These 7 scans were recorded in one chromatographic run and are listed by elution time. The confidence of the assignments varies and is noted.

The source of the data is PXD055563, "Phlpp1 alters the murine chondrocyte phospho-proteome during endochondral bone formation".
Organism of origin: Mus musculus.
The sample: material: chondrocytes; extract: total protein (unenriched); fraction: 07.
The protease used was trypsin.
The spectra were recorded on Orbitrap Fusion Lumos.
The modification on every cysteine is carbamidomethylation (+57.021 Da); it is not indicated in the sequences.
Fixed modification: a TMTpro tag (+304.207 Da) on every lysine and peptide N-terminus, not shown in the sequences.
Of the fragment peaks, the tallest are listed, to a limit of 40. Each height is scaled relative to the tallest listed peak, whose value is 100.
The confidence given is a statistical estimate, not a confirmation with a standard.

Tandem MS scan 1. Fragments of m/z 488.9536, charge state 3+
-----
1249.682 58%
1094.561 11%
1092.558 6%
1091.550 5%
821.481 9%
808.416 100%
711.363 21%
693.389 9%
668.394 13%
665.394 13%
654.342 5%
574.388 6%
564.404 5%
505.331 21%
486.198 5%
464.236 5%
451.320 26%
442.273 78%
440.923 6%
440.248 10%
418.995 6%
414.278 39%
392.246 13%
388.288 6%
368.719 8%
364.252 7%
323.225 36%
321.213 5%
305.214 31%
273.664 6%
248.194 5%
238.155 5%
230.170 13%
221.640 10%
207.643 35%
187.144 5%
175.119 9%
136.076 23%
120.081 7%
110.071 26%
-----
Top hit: unassigned

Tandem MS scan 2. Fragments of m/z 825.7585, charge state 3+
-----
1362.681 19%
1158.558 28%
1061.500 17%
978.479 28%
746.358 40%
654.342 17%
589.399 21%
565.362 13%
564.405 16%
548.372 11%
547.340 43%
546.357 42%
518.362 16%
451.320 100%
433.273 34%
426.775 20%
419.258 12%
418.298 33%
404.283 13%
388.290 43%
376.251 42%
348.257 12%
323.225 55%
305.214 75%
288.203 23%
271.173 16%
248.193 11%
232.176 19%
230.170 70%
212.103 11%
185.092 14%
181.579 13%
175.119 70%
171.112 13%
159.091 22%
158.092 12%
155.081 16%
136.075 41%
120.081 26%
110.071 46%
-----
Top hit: unassigned

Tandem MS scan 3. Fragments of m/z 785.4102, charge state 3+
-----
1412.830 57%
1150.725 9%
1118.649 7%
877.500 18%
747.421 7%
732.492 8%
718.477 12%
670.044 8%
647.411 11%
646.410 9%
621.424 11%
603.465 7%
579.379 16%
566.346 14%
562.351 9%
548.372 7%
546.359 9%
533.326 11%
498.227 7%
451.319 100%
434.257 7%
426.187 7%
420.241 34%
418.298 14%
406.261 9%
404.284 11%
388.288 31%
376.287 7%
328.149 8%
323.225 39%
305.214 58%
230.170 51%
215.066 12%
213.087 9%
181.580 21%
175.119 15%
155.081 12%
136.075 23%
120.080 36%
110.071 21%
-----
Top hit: not identified

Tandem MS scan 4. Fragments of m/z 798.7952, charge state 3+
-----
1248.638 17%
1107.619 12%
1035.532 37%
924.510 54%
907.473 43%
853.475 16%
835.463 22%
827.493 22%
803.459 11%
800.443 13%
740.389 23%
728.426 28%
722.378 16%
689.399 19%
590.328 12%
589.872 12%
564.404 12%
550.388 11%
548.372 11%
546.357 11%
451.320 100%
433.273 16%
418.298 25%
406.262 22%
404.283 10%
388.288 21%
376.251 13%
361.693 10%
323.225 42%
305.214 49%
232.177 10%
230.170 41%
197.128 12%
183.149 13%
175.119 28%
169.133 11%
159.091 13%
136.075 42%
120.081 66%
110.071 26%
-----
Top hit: not identified

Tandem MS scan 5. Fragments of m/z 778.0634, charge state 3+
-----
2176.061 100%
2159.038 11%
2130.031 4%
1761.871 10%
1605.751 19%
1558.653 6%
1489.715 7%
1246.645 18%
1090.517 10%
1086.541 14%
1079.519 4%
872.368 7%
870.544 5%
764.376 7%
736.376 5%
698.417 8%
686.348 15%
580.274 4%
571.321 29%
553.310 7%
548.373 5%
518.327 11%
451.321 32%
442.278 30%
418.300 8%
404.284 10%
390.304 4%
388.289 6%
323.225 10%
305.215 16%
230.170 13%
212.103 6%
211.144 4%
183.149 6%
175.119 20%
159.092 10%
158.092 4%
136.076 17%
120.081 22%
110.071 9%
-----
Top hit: unassigned

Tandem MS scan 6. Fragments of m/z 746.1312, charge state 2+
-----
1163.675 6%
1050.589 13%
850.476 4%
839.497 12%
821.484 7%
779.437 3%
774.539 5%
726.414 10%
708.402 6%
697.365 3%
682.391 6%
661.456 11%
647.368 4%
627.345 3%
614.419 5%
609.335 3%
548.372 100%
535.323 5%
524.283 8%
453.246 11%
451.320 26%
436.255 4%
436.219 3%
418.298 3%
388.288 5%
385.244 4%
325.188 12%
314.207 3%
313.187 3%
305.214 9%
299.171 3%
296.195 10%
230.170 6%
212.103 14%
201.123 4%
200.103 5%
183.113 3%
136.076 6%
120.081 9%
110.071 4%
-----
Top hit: unknown

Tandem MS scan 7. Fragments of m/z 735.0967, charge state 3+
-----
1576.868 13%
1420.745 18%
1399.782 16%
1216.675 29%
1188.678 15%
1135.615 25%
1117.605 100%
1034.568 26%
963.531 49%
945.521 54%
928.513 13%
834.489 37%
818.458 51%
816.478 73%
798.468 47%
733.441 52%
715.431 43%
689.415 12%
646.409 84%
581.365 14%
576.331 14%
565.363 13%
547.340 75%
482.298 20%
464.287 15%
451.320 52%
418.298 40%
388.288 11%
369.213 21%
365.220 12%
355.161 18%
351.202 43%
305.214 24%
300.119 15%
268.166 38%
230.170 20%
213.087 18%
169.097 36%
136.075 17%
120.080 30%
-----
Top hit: IEVSTEATVLSVPAVTLVA
Posterior probability: 90%
Runners-up: -
Mass error: -0.0 ppm
Peak labels: 169.097: internal-PA; 268.166: internal-VPA; 305.214: whole tag; 369.213: internal-PAVT; 418.298: b1; 482.298: internal-PAVTL; 547.340: b2; 581.365: internal-PAVTLV; 646.409: b3; 715.431: b4-H2O; 733.441: b4; 816.478: b5-H2O; 834.489: b5; 945.521: b6-H2O; 963.531: b6; 1034.568: b7; 1117.605: b8-H2O; 1135.615: b8; 1216.675: b9-H2O